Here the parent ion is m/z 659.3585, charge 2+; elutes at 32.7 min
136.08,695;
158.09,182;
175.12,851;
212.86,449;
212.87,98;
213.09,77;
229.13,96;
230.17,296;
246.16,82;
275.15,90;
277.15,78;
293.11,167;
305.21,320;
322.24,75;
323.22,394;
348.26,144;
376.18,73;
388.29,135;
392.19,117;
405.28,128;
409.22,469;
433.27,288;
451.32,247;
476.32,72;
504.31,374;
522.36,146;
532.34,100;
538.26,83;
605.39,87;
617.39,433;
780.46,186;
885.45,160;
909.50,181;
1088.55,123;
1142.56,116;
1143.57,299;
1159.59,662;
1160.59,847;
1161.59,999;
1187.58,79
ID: [TMTpro]-QALYEYAR
Confidence in the match: very high
PTMs: a TMTpro tag on the N-terminus
Formula: C54[13C]7H93N13[15N]2O17
Error: -1.9 ppm
Intensity explained: 47%
Measured neutral mass: 1316.702 Da
Stretches of unproven order: none
Annotation:
imm Y: 136.08
y1-NH3+: 158.09
y1+: 175.12
y2-NH3+: 229.13
y2+: 246.16
internal YE: 293.11
tag ion: 305.21
y3-NH3+: 392.19
a1+: 405.28
y3+: 409.22
b1+: 433.27
a2+: 476.32
b2+: 504.31
y4+: 538.26
b3+: 617.39
b4+: 780.46
y7+: 885.45
b5+: 909.50

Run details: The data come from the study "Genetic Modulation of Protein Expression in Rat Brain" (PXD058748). The sample was prepared from Rattus norvegicus. Conditions of this sample: material: whole brain. Enzyme: trypsin. Recorded with HCD fragmentation (instrument: Orbitrap Fusion).